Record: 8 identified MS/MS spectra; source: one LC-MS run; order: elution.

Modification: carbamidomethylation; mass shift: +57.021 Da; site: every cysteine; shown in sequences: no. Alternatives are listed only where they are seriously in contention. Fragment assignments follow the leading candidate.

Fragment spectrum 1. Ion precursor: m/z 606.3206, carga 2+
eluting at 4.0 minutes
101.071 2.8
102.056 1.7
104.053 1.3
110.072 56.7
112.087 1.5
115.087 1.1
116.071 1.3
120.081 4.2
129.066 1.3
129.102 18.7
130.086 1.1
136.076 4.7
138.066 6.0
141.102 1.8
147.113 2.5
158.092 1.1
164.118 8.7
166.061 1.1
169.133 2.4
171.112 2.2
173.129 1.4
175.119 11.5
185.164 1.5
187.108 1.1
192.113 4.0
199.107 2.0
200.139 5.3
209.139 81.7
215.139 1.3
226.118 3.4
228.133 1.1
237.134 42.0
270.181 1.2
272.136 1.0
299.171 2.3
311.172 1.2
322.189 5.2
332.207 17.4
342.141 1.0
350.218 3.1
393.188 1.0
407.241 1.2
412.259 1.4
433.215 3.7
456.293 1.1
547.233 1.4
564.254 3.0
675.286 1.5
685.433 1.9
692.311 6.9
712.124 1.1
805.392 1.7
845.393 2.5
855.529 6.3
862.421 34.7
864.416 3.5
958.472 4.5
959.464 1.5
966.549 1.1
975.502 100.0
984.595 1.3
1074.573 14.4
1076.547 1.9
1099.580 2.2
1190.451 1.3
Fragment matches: 975.502 -> y9+, 209.139 -> a2+, 110.072 -> immonium H, 237.134 -> b2+, 862.421 -> y8+, 332.207 -> b3-H2O+, 1074.573 -> y10+, 175.119 -> y1+, 692.311 -> y6+, 958.472 -> y9-NH3+, 433.215 -> y4+, 350.218 -> b3+, 564.254 -> y5+, 101.071 -> immonium Q, 845.393 -> y8-NH3+, 299.171 -> internal GLQ, 171.112 -> internal IG, 805.392 -> y7+, 112.087 -> immonium R-NH3, 675.286 -> y6-NH3+, 547.233 -> y5-NH3+, 104.053 -> immonium M, 270.181 -> internal VIG, 407.241 -> b4+, 158.092 -> y1-NH3+, 272.136 -> y2-NH3+
Rank 1: HVIGLQMGSNR (prob. 0.99)
Mass error: +2.1 ppm | Matched intensity: 78% | Residues the ladder does not order: G8-N10

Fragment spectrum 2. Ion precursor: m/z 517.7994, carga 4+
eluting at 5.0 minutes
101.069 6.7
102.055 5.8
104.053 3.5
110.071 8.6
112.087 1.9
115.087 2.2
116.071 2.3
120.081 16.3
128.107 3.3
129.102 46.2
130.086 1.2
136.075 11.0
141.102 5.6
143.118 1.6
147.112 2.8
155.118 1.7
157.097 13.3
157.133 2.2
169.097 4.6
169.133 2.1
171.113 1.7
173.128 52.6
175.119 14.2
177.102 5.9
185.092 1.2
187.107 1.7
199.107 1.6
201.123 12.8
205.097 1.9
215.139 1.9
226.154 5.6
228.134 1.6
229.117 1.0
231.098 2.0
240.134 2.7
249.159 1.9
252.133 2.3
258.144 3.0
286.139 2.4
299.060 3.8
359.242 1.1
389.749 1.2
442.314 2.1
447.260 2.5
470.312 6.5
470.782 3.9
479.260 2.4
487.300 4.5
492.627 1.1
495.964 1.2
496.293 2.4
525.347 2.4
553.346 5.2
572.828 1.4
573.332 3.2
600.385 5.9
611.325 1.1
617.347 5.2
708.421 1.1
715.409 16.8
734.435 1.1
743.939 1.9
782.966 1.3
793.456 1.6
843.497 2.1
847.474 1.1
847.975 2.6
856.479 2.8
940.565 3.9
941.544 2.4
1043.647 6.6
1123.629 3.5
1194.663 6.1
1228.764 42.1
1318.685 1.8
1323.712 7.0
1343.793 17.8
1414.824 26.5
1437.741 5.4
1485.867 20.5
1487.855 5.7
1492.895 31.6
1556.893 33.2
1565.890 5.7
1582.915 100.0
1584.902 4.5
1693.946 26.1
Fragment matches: 1582.915 -> y15+, 173.128 -> a2+, 129.102 -> internal VG-CO, 1228.764 -> y11+, 1414.824 -> y13+, 1693.946 -> y16-H2O+, 1485.867 -> y14+, 1343.793 -> y12+, 175.119 -> y1+, 157.097 -> internal VG, 201.123 -> b2+, 1043.647 -> y9+, 102.055 -> immonium E, 1565.890 -> y15-NH3+, 141.102 -> internal PA-CO, 169.097 -> internal PA, 104.053 -> immonium M, 573.332 -> y4-NH3+, 258.144 -> b3+, 856.479 -> y16++, 240.134 -> b3-H2O+, 847.975 -> y16-NH3++, 286.139 -> internal GVE, 112.087 -> immonium R-NH3, 495.964 -> y14+++, 847.474 -> y16-H2O++, 734.435 -> y14-H2O++, 229.117 -> internal VE
Rank 1: TVGVEPAADGKGVVVVMKRR (prob. 0.99)
Mass error: +3.0 ppm | Matched intensity: 61% | Residues the ladder does not order: T1-V2, G10-K11, G12-R19

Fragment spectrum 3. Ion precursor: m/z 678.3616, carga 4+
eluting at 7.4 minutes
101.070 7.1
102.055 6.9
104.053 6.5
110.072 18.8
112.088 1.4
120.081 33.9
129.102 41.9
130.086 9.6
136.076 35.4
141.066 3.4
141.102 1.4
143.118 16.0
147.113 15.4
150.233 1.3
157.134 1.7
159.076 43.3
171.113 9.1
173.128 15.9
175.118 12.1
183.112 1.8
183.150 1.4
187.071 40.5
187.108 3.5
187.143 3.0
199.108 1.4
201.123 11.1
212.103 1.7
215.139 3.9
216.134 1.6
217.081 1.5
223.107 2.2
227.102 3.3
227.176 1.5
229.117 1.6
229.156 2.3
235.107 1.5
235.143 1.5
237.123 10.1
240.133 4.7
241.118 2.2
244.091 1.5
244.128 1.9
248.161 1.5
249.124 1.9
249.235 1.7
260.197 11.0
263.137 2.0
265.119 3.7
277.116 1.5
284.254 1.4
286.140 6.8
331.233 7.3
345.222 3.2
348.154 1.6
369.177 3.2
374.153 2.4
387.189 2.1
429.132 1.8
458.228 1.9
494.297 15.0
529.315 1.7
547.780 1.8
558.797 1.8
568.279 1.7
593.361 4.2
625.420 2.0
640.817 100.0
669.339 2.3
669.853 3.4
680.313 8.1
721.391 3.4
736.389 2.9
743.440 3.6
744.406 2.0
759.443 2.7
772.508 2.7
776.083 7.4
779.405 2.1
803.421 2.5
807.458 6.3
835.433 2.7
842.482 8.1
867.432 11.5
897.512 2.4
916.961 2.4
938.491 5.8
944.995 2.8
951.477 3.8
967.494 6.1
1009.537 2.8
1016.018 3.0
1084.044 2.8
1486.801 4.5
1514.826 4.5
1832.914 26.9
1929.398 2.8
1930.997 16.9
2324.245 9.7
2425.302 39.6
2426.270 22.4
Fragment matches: 159.076 -> a2+, 129.102 -> y1-H2O+, 187.071 -> b2+, 2425.302 -> y21+, 136.076 -> immonium Y, 110.072 -> immonium H, 147.113 -> y1+, 494.297 -> y4+, 260.197 -> y2+, 2324.245 -> y20+, 130.086 -> y1-NH3+, 331.233 -> y3+, 102.055 -> immonium E, 286.140 -> b3+, 104.053 -> immonium M, 807.458 -> y7+, 938.491 -> y8+, 593.361 -> y5+, 369.177 -> b4-H2O+, 1009.537 -> y9+, 897.512 -> y16++, 387.189 -> b4+, 112.088 -> immonium R-NH3
Rank 1: DAVTYTEHAKRKTVTAMDVVYALK (prob. 0.99)
Mass error: +0.5 ppm | Matched intensity: 42% | Residues the ladder does not order: D1-A2, Y5-H8, A9-T15, D18-V19

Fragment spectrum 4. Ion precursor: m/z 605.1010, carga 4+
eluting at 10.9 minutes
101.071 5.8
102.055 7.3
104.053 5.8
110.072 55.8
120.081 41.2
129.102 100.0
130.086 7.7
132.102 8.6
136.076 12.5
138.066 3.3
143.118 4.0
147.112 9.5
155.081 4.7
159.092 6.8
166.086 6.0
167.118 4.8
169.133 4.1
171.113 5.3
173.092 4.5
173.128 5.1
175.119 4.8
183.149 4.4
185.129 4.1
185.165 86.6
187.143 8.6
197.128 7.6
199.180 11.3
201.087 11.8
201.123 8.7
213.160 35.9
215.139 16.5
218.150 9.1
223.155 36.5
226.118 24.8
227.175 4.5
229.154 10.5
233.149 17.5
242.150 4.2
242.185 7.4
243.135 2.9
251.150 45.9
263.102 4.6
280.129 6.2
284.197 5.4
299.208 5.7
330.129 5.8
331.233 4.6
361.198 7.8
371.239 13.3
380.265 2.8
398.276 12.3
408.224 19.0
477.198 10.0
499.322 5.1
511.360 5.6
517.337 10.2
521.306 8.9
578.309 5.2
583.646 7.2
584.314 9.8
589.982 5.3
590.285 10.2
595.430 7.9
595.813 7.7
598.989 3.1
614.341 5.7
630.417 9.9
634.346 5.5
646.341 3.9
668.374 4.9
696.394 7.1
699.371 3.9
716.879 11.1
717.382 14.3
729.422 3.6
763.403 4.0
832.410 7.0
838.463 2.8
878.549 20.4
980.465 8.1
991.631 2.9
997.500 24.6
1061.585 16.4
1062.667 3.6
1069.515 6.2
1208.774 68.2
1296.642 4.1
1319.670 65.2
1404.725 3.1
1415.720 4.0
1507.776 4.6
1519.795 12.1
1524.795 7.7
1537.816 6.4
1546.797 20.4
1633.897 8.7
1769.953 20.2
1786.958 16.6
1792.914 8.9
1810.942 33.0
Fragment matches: 1319.670 -> b11+, 110.072 -> immonium H, 251.150 -> b2+, 223.155 -> a2+, 1546.797 -> b13+, 1769.953 -> b15-H2O+, 233.149 -> y2+, 215.139 -> y2-H2O+, 1061.585 -> b9+, 717.382 -> b12++ iso1, 398.276 -> internal LGKV, 716.879 -> b12++, 517.337 -> y5+, 630.417 -> y6+, 132.102 -> y1+, 361.198 -> b3-H2O+, 595.813 -> b10++, 102.055 -> immonium E, 101.071 -> immonium Q, 299.208 -> internal LGK, 284.197 -> internal LLG, 499.322 -> y5-H2O+, 1415.720 -> b12-NH3+
Rank 1: HLQLAIRNDEELNKLLGKVTI (prob. 0.99)
Mass error: -2.2 ppm | Matched intensity: 32% | Residues the ladder does not order: H1-L2, Q3-D9, K14-L15, G17-V19

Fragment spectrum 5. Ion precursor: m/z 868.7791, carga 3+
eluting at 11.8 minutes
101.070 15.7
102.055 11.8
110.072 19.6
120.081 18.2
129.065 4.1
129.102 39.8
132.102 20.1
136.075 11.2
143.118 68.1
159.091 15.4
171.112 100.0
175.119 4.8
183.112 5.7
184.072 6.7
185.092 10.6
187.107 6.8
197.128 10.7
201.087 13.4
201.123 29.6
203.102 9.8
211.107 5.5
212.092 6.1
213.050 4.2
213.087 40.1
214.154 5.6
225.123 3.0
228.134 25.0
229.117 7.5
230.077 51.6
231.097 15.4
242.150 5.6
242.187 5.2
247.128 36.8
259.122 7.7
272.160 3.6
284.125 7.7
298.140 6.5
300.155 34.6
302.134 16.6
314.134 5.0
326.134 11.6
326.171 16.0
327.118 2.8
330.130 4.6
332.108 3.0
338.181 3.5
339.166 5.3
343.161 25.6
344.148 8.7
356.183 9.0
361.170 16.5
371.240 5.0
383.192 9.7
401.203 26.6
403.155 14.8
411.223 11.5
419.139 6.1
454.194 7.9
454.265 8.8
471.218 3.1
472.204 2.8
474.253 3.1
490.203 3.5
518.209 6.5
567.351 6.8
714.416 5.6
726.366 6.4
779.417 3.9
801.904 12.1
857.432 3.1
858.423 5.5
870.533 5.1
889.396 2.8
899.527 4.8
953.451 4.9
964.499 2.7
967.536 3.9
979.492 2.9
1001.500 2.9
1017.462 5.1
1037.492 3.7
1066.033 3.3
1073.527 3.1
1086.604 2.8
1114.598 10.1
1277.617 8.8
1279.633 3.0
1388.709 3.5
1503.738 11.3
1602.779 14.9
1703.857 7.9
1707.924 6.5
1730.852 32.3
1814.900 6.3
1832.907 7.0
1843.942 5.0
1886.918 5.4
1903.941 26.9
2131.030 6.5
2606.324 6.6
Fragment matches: 171.112 -> b2+, 143.118 -> a2+, 247.128 -> y2+, 300.155 -> b3+, 1903.941 -> b17+, 401.203 -> b4+, 343.161 -> y3-H2O+, 132.102 -> y1+, 120.081 -> immonium F, 302.134 -> internal AET, 361.170 -> y3+, 326.171 -> internal PDI, 101.070 -> immonium Q, 159.091 -> immonium W, 102.055 -> immonium E, 383.192 -> b4-H2O+, 454.265 -> internal PDIK, 344.148 -> y3-NH3+, 284.125 -> internal AET-H2O, 229.117 -> y2-H2O+, 567.351 -> internal PDIKL, 726.366 -> b7+, 419.139 -> internal STDD, 714.416 -> internal PDIKLF, 1886.918 -> b17-NH3+, 314.134 -> internal TPD, 330.130 -> internal DDV, 967.536 -> b9+, 272.160 -> a3+, 1066.033 -> b19++, 471.218 -> internal QIND, 474.253 -> y4+, 332.108 -> internal TDD
Rank 1: VAETPDIKLFGKWSTDDVQINDI (prob. 0.99)
Mass error: +1.4 ppm | Matched intensity: 47% | Residues the ladder does not order: V1-A2, P5-I7, K8-L9, F10-D17, V18-Q19

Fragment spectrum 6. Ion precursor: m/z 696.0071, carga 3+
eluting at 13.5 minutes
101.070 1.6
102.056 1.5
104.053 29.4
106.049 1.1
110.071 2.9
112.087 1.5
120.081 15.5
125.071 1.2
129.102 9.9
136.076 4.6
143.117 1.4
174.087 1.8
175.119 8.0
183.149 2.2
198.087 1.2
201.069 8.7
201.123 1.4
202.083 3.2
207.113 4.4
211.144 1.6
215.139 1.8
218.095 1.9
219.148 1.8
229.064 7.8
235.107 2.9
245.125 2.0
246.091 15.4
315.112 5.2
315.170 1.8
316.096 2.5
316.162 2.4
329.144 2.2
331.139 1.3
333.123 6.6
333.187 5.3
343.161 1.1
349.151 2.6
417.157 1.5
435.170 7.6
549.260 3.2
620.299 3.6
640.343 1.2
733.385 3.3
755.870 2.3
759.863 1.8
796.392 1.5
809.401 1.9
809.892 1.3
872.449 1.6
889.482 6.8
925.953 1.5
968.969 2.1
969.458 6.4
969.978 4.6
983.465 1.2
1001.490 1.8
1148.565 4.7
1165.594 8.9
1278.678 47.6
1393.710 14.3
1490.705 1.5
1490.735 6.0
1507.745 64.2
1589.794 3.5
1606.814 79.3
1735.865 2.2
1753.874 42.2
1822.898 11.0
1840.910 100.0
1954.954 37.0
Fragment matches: 1840.910 -> y16+, 1606.814 -> y14+, 1507.745 -> y13+, 1278.678 -> y11+, 1753.874 -> y15+, 1954.954 -> y17+, 104.053 -> immonium M, 120.081 -> immonium F, 246.091 -> b2+, 1393.710 -> y12+, 1822.898 -> y16-H2O+, 1165.594 -> y10+, 175.119 -> y1+, 229.064 -> b2-NH3+, 889.482 -> y8+, 333.123 -> b3+, 969.458 -> y17-NH3++, 1490.735 -> y13-NH3+, 333.187 -> y3+, 315.112 -> b3-H2O+, 1148.565 -> y10-NH3+, 207.113 -> internal SF-CO, 620.299 -> y6+, 1589.794 -> y14-NH3+, 733.385 -> y7+, 202.083 -> internal NS, 549.260 -> y5+, 235.107 -> internal SF, 349.151 -> internal NSF, 316.096 -> b3-NH3+, 316.162 -> y3-NH3+, 1735.865 -> y15-H2O+, 329.144 -> internal VND, 968.969 -> y17-H2O++, 245.125 -> y2-NH3+, 218.095 -> a2+, 1001.490 -> y9-NH3+, 174.087 -> internal NS-CO, 872.449 -> y8-NH3+, 102.056 -> immonium E, 112.087 -> immonium R-NH3, 331.139 -> internal NSF-H2O, 343.161 -> internal NDI
Rank 1: MNSFVNDIFERIASEASR (prob. 0.99)
Mass error: +2.2 ppm | Matched intensity: 89% | Residues the ladder does not order: F9-E10, S14-E15, A16-S17

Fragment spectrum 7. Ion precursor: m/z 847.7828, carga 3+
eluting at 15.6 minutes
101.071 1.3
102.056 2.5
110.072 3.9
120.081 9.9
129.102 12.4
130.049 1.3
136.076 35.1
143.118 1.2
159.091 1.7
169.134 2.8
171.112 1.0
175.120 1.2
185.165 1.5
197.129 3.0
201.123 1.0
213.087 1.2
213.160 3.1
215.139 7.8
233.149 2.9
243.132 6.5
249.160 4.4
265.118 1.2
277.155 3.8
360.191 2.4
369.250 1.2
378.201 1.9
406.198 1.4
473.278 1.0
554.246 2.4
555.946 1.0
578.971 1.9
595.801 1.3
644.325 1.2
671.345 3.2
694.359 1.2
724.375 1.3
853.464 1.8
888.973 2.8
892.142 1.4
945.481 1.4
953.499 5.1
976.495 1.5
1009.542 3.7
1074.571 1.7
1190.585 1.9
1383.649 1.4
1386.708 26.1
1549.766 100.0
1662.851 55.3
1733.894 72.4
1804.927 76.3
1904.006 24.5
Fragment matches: 1549.766 -> b15+, 1804.927 -> b18+, 1733.894 -> b17+, 1662.851 -> b16+, 136.076 -> immonium Y, 1386.708 -> b14+, 1904.006 -> b19+, 215.139 -> y2-H2O+, 243.132 -> internal LE, 249.160 -> internal YL-CO, 277.155 -> internal YL, 213.160 -> internal VL, 197.129 -> internal PV, 233.149 -> y2+, 169.134 -> internal PV-CO, 102.056 -> y1-H2O+, 360.191 -> internal PVY, 378.201 -> y3-H2O+, 1190.585 -> b12+, 185.165 -> internal VL-CO, 406.198 -> internal LEY, 595.801 -> b12++, 644.325 -> b13++, 143.118 -> internal AV-CO, 473.278 -> internal PVYL, 171.112 -> internal AV
Rank 1: KGNYSERVGAGAPVYLAAVLEYLT (prob. 0.90)
Mass error: -0.4 ppm | Matched intensity: 87% | Residues the ladder does not order: K1-A12, L20-Y22, L23-T24

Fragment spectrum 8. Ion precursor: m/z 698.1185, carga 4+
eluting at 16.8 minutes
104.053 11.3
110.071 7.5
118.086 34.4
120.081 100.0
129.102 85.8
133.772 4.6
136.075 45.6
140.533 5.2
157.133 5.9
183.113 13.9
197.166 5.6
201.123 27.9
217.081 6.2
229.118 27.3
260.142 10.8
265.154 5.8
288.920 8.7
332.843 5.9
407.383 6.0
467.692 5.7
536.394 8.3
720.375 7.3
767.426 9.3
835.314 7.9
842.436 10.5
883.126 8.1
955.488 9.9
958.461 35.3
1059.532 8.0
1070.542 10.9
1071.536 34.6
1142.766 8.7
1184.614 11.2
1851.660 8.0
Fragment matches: 120.081 -> immonium F, 136.075 -> immonium Y, 958.461 -> y8+, 1071.536 -> y9+, 118.086 -> y1+, 201.123 -> a2+, 229.118 -> b2+, 104.053 -> immonium M, 1184.614 -> y10+, 1070.542 -> b10+, 260.142 -> internal MK, 842.436 -> b22+++, 217.081 -> internal TD, 265.154 -> y2+
Rank 1: LDLAGRDLTDYLMKILTERGYSFV (prob. 0.90)
Mass error: -0.7 ppm | Matched intensity: 62% | Residues the ladder does not order: L1-D2, L3-D10, Y11-K14, T17-S22

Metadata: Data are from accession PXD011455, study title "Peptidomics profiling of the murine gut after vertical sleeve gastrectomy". Sample species: Mus musculus. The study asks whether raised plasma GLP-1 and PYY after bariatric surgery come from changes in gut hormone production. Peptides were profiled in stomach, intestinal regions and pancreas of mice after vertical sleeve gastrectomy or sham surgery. The sample: extract: 80% acetonitrile supernatant, HLB solid phase extraction, reduced and alkylated peptides. The peptides were analyzed without enzymatic digestion. For these measurements the instrument was Q Exactive.